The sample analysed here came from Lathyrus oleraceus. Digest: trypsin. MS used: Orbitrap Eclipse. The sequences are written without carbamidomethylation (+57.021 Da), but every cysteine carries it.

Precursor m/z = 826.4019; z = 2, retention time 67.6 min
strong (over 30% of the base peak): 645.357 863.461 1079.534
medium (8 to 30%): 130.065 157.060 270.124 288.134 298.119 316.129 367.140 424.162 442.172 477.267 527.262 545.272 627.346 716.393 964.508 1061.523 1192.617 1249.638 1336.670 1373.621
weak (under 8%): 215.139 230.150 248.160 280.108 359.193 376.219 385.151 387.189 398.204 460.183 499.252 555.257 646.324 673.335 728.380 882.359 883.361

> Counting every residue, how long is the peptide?
Residues: 15.

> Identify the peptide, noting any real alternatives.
{"EWSGIN[+0.9840]TFAPATQTK": "99%"}

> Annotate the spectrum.
230.150 y2-H2O, 248.160 y2, 288.134 a2, 298.119 b2-H2O, 316.129 b2, 359.193 y3-NH3, 376.219 y3, 385.151 b3-H2O, 387.189 int. GIN[+0.9840]T, 398.204 int. PATQ, 442.172 b4-H2O, 460.183 b4, 477.267 y4, 499.252 int. PATQT, 555.257 b5-H2O, 627.346 y6-H2O, 645.357 y6, 716.393 y7, 863.461 y8, 964.508 y9, 1061.523 y10-H2O, 1079.534 y10, 1192.617 y11, 1249.638 y12, 1336.670 y13

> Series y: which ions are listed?
y2, y3, y4, y6, y7, y8, y9, y10, y11, y12 and y13.